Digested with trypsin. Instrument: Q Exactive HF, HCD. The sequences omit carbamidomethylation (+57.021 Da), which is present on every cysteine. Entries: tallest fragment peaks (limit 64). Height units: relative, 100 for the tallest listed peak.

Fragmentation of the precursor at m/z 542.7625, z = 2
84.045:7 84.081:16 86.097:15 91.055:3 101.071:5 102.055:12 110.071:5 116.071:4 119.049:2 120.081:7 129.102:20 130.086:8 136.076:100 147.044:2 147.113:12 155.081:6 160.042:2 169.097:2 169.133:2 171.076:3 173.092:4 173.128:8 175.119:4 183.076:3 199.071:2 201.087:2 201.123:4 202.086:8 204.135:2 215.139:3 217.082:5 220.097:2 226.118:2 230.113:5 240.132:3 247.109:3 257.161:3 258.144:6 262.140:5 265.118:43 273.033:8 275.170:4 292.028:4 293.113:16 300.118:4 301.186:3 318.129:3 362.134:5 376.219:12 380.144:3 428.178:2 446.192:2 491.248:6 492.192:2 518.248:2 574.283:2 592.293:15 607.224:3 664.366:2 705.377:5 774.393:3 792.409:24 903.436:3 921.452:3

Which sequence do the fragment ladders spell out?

Precursor (2+) at m/z 542.7625: neutral mass 1083.510 Da.

The y ladder begins at 19.018 (water plus a proton) and is read from the C-terminus:
y1 147.113: +128.095 = K
y2 275.170: +128.057 = Q
y3 376.219: +101.049 = T
y4 491.248: +115.029 = D
y5 592.293: +101.045 = T
y6 705.377: +113.084 = L/I
y7 792.409: +87.032 = S
y8 921.452: +129.043 = E
Between the last y ion and the whole peptide (MH+): 163.07 = Y

The b ladder begins at 1.007 (a proton) and is read from the N-terminus:
b2 293.113: +292.106 = a gap (could be E + Y, in either order)
b3 380.144: +87.031 = S

Assigned peptide YESITDTQK, theoretical mass 1083.508 Da. Telling L from I takes more than these masses.

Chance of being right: 99%
Interpreted peaks: 147.113: y1; 275.170: y2; 376.219: y3; 491.248: y4; 592.293: y5; 705.377: y6; 792.409: y7; 921.452: y8; 293.113: b2; 380.144: b3; 129.102: y1-H2O; 130.086: y1-NH3; 257.161: y2-H2O; 258.144: y2-NH3; 574.283: y5-H2O; 774.393: y7-H2O; 903.436: y8-H2O; 362.134: b3-H2O; 265.118: a2; 173.128: internal SI-CO; 199.071: internal ES-H2O; 201.123: internal SI; 215.139: internal IT; 217.082: internal ES; 230.113: internal TQ; 300.118: internal TDT-H2O; 318.129: internal TDT; 84.045: Imm-E-H2O; 84.081: Imm-K-NH3; 86.097: Imm-L/I; 101.071: Imm-Q; 102.055: Imm-E; 136.076: Imm-Y